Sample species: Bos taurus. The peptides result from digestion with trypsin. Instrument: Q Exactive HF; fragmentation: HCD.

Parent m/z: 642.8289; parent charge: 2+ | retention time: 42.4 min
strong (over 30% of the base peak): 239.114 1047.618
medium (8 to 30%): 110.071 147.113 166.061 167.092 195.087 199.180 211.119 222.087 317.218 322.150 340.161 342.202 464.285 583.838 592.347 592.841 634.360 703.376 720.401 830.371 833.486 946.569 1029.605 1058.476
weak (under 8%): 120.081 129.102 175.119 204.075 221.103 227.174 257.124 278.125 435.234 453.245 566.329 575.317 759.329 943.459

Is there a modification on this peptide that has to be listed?
Reportable modification: yes; carbamidomethylation on C6.

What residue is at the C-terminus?
R = arginine.

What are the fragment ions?
175.119	y1 +R
759.329	y5
830.371	y6 +A
943.459	y7 +I
1058.476	y8 +D
227.174	b2 +LL
342.202	b3 +D
199.180	a2
110.071	H immonium

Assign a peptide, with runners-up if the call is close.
{"LLDIAC[Carbamidomethyl]WTHR": "99%"}
Further peaks fit a co-eluting peptide: THTLLQQFGLK (2+, m/z 643.37): y1 147.113, b2 239.114, y3 317.218, b3 340.161, b4 453.245, y4 464.285, b5 566.329, y5 592.347, y6 720.401, y7 833.486, y8 946.569, y9 1047.618